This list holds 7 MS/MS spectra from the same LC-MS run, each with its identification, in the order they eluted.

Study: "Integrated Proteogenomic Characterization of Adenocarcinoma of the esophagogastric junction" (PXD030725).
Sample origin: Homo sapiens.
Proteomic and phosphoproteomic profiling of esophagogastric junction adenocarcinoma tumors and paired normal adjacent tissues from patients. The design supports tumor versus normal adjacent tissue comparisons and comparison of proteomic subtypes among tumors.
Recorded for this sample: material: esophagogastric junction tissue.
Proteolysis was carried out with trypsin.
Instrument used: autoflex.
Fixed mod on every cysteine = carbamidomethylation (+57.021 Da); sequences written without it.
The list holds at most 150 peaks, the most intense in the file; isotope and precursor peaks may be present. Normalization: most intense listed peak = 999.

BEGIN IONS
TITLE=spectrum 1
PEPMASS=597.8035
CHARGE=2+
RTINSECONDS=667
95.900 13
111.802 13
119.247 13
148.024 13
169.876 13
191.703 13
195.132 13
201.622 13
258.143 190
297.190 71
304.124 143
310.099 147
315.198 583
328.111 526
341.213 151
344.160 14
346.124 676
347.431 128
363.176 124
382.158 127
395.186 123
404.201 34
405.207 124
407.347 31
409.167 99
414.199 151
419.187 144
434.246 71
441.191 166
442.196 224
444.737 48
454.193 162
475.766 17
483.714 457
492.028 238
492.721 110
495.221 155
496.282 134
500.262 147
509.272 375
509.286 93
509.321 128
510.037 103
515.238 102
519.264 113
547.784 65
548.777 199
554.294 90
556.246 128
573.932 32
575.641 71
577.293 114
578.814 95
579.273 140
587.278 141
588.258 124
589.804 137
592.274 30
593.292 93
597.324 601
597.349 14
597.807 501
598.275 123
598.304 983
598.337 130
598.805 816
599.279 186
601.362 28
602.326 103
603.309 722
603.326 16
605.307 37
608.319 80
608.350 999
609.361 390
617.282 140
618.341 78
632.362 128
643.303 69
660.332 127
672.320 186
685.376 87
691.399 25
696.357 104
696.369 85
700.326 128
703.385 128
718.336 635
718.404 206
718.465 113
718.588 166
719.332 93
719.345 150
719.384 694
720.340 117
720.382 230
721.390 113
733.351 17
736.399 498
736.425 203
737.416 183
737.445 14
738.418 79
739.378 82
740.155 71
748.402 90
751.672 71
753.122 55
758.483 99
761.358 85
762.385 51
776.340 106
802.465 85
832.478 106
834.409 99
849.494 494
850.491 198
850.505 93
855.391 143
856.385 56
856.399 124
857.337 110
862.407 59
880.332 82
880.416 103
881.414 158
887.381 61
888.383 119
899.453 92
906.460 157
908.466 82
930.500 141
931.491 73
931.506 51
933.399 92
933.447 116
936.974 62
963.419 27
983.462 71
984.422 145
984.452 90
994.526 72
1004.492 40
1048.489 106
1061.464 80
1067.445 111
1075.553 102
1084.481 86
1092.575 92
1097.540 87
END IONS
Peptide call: EDTIQVGHPAK
Assignment confidence: almost certain
Not ruled out: none close
Share of listed intensity explained: 28%
Species: Homo sapiens
Labelled peaks:
297.190	y3-H2O+
315.198	y3+
328.111	b3-H2O+
346.124	b3+
363.176	GHPA internal
441.191	b4-H2O+
475.766	y9++
509.286	y5+
587.278	b5+
597.807	precursor++
608.350	y6+
719.384	y7-NH3+
720.382	y7-NH3+ 13C
721.390	y7-NH3+ 13C2
736.399	y7+
832.478	y8-NH3+
849.494	y8+
850.491	y8+ 13C
850.505	y8+ 13C
862.407	b8-H2O+
880.416	b8+
1048.489	b10+

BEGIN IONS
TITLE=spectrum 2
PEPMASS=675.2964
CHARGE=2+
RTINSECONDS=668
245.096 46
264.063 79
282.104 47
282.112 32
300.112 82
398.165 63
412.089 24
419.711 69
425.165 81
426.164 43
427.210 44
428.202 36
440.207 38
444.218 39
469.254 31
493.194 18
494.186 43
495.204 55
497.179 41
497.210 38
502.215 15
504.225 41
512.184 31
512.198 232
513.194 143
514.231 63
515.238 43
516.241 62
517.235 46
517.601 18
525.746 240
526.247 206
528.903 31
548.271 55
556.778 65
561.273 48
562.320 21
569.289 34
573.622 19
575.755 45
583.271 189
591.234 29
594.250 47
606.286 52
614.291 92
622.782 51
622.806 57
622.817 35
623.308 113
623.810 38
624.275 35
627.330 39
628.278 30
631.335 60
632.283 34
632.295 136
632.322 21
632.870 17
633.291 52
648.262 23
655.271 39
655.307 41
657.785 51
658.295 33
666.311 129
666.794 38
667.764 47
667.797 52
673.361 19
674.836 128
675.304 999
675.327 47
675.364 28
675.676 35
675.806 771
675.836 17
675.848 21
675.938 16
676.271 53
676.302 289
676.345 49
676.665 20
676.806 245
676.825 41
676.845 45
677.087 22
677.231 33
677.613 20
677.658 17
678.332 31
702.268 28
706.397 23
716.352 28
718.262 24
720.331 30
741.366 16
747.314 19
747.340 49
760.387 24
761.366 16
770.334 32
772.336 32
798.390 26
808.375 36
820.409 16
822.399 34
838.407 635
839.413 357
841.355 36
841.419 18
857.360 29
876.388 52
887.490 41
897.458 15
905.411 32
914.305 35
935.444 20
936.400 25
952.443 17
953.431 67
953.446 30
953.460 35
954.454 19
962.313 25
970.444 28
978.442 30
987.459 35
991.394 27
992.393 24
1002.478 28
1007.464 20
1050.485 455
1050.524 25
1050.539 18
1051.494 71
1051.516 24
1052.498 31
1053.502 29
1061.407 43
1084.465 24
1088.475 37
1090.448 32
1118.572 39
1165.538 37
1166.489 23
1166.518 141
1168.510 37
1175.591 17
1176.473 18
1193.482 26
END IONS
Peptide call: SPDPDPNLSHDR
Assignment confidence: almost certain
Not ruled out: none close
Share of listed intensity explained: 44%
Species: Homo sapiens
Labelled peaks:
282.112	b3-H2O+
419.711	y7++
425.165	PDPD internal
426.164	PDPD internal 13C
427.210	y3+
494.186	b5-H2O+
497.210	y4-NH3+
512.198	b5+
514.231	y4+
515.238	y4+ 13C
517.235	y9-NH3++
525.746	y9++
526.247	y9++ 13C
583.271	y10++
591.234	b6-H2O+
622.782	y11-H2O++
627.330	y5+
666.311	precursor-H2O++
666.794	precursor-NH3++
675.304	precursor++
741.366	y6+
820.409	y7-H2O+
838.407	y7+
839.413	y7+ 13C
905.411	b9-H2O+
935.444	y8-H2O+
936.400	y8-NH3+
953.446	y8+
954.454	y8+ 13C
1050.485	y9+
1051.494	y9+ 13C
1052.498	y9+ 13C2
1053.502	y9+ 13C3
1165.538	y10+

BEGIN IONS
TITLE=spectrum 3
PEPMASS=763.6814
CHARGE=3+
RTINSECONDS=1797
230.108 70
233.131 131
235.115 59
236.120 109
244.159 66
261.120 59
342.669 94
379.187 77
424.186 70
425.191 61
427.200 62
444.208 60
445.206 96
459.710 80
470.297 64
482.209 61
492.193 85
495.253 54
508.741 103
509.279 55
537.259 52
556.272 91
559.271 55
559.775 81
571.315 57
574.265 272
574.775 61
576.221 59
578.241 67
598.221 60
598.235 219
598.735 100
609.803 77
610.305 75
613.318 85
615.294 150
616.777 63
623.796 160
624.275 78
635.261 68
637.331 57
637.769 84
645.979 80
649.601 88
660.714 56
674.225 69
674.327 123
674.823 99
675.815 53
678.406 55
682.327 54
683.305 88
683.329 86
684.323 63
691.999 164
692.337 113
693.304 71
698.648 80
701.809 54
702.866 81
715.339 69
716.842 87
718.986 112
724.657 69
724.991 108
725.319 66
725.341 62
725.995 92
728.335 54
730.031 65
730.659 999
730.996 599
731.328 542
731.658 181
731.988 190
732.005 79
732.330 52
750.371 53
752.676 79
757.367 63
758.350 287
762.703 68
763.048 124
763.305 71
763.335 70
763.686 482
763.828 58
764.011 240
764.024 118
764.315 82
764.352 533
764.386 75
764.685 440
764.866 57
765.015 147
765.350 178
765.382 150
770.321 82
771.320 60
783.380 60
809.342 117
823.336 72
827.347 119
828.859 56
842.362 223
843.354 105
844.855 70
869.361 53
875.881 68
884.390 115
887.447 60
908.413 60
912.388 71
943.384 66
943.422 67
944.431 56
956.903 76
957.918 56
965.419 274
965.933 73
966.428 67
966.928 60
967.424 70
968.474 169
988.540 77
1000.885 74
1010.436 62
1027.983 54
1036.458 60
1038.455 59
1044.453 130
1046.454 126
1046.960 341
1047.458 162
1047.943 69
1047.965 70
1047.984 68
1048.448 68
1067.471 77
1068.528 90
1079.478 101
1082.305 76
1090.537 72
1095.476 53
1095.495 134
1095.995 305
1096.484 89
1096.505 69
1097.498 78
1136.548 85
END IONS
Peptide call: VPYYINHETQTTCWDHPK
Assignment confidence: almost certain
Not ruled out: none close
Share of listed intensity explained: 34%
Species: Homo sapiens
Labelled peaks:
508.741	b8++
559.271	b9++
578.241	y9-NH3++
682.327	y5+
693.304	y11-NH3++
701.809	y11++
715.339	b12-H2O++
730.659	y17+++
730.996	y17+++ 13C
731.328	y17+++ 13C2
731.658	y17+++ 13C3
750.371	b6+
763.686	precursor+++
764.024	precursor+++ 13C
770.321	y12++
827.347	y13++
842.362	y6+
887.447	b7+
943.422	y7+
944.431	y7+ 13C
956.903	y15-NH3++
965.419	y15++
1038.455	y16-NH3++
1044.453	y8+
1046.960	y16++
1047.458	y16++ 13C
1047.965	y16++ 13C2
1095.495	y17++
1095.995	y17++ 13C
1096.505	y17++ 13C2

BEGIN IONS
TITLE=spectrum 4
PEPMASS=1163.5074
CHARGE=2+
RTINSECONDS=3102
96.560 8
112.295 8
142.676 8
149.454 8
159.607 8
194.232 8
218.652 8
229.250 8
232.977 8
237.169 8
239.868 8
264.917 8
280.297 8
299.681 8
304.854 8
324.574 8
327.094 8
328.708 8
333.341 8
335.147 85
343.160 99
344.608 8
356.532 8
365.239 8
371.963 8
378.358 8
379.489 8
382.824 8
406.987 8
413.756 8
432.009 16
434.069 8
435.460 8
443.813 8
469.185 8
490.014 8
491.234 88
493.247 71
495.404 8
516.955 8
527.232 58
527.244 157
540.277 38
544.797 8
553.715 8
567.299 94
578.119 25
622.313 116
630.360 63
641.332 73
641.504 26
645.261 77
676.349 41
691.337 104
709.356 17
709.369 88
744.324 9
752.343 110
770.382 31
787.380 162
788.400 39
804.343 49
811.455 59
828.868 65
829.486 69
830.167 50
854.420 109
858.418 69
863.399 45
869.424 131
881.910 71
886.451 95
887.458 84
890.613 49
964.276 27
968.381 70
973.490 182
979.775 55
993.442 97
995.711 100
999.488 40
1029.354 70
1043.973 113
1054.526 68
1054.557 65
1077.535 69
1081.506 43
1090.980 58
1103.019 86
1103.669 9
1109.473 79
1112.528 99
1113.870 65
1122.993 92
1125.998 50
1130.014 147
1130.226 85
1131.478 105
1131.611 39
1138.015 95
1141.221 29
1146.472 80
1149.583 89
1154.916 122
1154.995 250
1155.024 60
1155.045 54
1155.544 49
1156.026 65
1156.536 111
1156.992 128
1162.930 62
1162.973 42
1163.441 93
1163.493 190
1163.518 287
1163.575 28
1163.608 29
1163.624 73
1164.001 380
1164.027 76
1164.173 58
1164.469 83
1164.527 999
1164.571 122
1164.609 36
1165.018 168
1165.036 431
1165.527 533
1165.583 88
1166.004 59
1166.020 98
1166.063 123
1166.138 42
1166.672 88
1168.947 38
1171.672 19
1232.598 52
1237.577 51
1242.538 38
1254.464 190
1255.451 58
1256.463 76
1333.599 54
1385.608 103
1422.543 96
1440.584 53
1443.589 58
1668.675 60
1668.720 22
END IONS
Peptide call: DQVTTLEVSVCDCEGAAGVCR
Assignment confidence: highly likely
Not ruled out: none close
Share of listed intensity explained: 17%
Species: Homo sapiens
Labelled peaks:
335.147	y2+
343.160	b3+
491.234	y4+
527.244	b5-H2O+
787.380	b7+
869.424	b8-NH3+
886.451	b8+
887.458	b8+ 13C
973.490	b9+
1054.557	b10-H2O+
1154.995	precursor-NH3++
1232.598	b11+
1254.464	y11+
1422.543	y13-H2O+
1440.584	y13+
1668.675	y15+

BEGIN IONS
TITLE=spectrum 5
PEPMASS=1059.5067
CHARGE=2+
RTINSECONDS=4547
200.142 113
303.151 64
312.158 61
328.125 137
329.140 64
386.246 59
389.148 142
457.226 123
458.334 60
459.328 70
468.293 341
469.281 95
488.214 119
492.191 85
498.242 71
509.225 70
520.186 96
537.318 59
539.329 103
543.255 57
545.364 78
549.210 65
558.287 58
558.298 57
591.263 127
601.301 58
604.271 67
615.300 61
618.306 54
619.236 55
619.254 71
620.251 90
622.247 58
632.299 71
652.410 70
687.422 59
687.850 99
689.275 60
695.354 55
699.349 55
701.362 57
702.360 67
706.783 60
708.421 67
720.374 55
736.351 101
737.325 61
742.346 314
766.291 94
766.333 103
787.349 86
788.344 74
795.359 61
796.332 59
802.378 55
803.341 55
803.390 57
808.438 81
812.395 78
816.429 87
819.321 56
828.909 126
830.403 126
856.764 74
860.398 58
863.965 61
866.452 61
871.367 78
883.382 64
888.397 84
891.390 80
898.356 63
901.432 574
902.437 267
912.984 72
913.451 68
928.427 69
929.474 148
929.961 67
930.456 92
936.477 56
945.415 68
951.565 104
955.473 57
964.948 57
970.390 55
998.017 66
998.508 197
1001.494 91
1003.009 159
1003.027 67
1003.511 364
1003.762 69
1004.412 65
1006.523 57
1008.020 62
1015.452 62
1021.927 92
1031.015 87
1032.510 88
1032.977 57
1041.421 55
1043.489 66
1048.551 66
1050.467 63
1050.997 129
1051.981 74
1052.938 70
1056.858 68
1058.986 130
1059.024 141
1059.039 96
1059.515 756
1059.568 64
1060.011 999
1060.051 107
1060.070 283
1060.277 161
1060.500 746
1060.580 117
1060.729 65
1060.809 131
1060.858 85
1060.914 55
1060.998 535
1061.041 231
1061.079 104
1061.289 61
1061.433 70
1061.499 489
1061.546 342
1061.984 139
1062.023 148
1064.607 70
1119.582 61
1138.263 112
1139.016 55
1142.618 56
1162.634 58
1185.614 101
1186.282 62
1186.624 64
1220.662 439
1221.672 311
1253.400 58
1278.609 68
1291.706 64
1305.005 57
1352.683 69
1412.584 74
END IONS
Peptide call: MEQMVFCQDQIYSVVLK
Assignment confidence: highly likely
Not ruled out: none close
Share of listed intensity explained: 7%
Species: Homo sapiens
Labelled peaks:
389.148	b3+
458.334	y4+
492.191	a4+
520.186	b4+
545.364	y5+
591.263	a5+
619.254	b5+
708.421	y6+
766.333	b6+
929.474	y15++
1050.997	precursor-NH3++
1064.607	y9+
1352.683	y11+

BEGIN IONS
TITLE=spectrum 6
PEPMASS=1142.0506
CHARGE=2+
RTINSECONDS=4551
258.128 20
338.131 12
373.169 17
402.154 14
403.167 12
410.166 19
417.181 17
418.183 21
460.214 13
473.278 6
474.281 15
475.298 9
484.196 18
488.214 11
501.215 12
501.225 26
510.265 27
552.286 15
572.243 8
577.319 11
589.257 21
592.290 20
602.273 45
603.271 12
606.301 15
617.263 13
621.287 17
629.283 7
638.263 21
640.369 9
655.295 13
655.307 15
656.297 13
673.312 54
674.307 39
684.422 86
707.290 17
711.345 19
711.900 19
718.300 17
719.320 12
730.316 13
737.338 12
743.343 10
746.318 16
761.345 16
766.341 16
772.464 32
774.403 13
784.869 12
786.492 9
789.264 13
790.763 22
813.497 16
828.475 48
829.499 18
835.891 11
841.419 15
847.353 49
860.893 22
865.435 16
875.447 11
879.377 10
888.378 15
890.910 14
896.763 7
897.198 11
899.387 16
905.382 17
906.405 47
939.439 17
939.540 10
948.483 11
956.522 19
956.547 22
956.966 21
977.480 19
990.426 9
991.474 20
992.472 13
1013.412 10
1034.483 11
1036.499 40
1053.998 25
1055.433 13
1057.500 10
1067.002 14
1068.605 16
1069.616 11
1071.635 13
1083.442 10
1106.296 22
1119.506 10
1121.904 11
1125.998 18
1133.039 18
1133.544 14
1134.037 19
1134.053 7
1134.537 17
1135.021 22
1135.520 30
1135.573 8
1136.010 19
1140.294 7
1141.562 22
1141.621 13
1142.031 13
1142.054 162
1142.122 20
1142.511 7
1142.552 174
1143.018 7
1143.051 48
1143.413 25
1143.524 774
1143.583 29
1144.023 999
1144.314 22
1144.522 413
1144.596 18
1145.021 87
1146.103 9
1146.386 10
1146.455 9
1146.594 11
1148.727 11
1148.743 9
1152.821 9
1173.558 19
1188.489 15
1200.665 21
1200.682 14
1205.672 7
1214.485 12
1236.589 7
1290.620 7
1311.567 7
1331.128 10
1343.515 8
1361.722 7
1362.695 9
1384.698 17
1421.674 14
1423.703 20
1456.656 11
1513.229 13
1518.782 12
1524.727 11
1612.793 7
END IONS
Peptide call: TGDVQTASYCMLQGSPLDVLK
Assignment confidence: highly likely
Not ruled out: none close
Share of listed intensity explained: 19%
Species: Homo sapiens
Labelled peaks:
373.169	b4+
474.281	y4+
484.196	b5-NH3+
501.225	b5+
602.273	b6+
603.271	b6+ 13C
655.307	b7-H2O+
656.297	b7-NH3+
673.312	b7+
684.422	y6+
828.475	y8+
841.419	y15++
905.382	b9-H2O+
956.547	y9+
1053.998	y19-H2O++
1055.433	a10+
1083.442	b10+
1133.039	precursor-H2O++
1133.544	precursor-H2O++ 13C
1134.037	precursor-H2O++ 13C2
1134.053	precursor-H2O++ 13C2
1134.537	precursor-H2O++ 13C3
1142.054	precursor++
1142.552	precursor++ 13C
1143.051	precursor++ 13C2
1200.665	y11+
1214.485	b11+

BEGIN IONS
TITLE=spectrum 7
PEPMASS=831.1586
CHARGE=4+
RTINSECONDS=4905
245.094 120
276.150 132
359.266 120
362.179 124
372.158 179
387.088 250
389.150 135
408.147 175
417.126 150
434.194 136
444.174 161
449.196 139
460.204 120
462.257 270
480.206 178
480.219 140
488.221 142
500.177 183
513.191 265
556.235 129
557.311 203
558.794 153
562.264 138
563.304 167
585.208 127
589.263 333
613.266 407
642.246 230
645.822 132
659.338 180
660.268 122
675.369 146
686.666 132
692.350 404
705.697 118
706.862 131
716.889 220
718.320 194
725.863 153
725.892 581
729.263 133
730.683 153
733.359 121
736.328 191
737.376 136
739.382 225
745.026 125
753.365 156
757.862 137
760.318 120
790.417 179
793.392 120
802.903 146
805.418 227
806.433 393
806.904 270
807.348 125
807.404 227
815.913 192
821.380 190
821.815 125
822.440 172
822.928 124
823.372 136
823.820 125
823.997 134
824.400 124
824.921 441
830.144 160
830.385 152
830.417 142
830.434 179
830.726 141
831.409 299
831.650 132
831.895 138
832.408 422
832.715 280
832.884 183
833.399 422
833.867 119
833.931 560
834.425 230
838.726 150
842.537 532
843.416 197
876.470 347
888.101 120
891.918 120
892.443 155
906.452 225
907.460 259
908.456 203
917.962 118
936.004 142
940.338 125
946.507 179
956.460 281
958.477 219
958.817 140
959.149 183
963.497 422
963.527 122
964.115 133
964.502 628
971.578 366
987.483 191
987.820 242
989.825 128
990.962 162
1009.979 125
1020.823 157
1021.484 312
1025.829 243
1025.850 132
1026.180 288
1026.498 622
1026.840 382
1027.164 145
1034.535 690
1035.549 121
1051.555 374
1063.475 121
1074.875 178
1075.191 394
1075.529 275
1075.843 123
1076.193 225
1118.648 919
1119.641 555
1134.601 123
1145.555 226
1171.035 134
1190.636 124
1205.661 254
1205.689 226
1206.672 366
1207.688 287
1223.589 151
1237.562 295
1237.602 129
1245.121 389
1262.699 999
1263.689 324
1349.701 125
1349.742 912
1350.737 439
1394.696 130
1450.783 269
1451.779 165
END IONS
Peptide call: VFDSGVMVIELQSHKEEEMVASALETVSEK
Assignment confidence: highly likely
Not ruled out: none close
Share of listed intensity explained: 17%
Species: Homo sapiens
Labelled peaks:
276.150	y2+
449.196	b4+
462.257	y4+
488.221	b5-H2O+
558.794	y11-NH3++
563.304	y5+
686.666	b18+++
692.350	y6+
718.320	b7-H2O+
736.328	b7+
753.365	y14-NH3++
805.418	y7+
876.470	y8+
906.452	y24+++
956.460	b17-NH3++
958.477	y26+++
958.817	y26+++ 13C
959.149	y26+++ 13C2
963.497	y9+
987.483	y27+++
987.820	y27+++ 13C
1025.829	y28+++
1034.535	y10+
1074.875	y29+++
1223.589	b22++